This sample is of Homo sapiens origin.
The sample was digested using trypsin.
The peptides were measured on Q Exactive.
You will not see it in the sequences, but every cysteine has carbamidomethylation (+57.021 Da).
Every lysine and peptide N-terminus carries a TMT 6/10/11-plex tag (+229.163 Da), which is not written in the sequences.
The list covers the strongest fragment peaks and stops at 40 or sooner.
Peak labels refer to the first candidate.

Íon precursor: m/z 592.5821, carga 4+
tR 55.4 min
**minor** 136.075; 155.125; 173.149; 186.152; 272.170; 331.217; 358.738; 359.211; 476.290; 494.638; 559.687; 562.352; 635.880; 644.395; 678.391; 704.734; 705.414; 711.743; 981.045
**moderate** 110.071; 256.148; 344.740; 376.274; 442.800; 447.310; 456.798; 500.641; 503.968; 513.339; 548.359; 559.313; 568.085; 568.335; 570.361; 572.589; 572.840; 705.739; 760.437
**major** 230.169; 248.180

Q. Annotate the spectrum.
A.
ion	m/z
y1 +K	376.274
y2 +A	447.310
y3 +T	548.359
y5 +PD	760.437
b1 +E	359.211
b2 2+ +K	358.738
b4 2+ +PV	456.798
b5 2+ +L	513.339
b6 2+ +N	570.361
b7 2+ +M	635.880
b8 3+ +R	476.290
b8-NH3 2+	705.414
a1	331.217
p-H3PO4 4+	568.085
tag ion	230.169
p-H3PO4 4+ M+1	568.335

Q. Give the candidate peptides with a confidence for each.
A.
1. EKPVLNMRT[Phospho]PDTAK | confident

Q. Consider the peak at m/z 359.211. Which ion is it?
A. The annotation at m/z 359.211 is b1, which stands for the first residue (E), charge 1+.

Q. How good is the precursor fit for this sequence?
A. Theoretical m/z 592.5823; mass error -0.4 ppm.

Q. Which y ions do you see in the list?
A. y1, y2, y3 and y5.